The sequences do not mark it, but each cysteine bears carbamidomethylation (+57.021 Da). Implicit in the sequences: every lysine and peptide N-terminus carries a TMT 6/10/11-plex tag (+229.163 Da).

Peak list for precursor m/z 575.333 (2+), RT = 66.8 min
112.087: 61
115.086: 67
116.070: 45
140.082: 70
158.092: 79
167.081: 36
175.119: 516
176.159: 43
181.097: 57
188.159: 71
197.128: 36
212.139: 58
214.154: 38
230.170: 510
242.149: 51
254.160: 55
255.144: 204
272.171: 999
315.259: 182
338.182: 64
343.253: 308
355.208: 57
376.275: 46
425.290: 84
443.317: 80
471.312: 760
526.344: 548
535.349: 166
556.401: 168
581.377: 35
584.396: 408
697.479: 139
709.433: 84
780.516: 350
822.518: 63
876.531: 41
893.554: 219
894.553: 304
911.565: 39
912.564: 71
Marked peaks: y1 175.119 | y2 272.171 | b1 343.253 | b2 471.312 | b3 584.396 | b4 697.479 | y1-NH3 158.092 | y2-H2O 254.160 | y2-NH3 255.144 | y3-H3PO4 355.208 | y5-H3PO4 581.377 | y6-H3PO4 709.433 | b5-H3PO4 780.516 | a1 315.259 | a2 443.317 | a3 556.401 | prec-H3PO4 2+ 526.344 | internal QI-CO 214.154 | internal QI 242.149 | imm R-NH3 112.087 | whole tag 230.170
Putative peptide: LQILT(+79.97)PR
Confidence in the match: confident
PTMs: phosphorylation on T5; Molecular formula: C46[13C]4H90N12[15N]O15P; Theoretical neutral mass: 1148.6522 Da; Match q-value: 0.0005; Protein: Zinc finger protein 185 (ZNF185, O15231); Protein positions: 285-291; Protein's organism: Homo sapiens; Precursor neutral mass: 1148.651 Da

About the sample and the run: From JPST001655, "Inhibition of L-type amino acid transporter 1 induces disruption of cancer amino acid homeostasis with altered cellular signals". Organism of origin: Homo sapiens. Recorded for this sample: material: biliary tract cancer cells; strain: KKU-213; time: 30 min; extract: Fe(III)-IMAC phosphopeptide enrichment. The digesting enzyme was trypsin. The mass spectrometer used for acquisition was Q Exactive.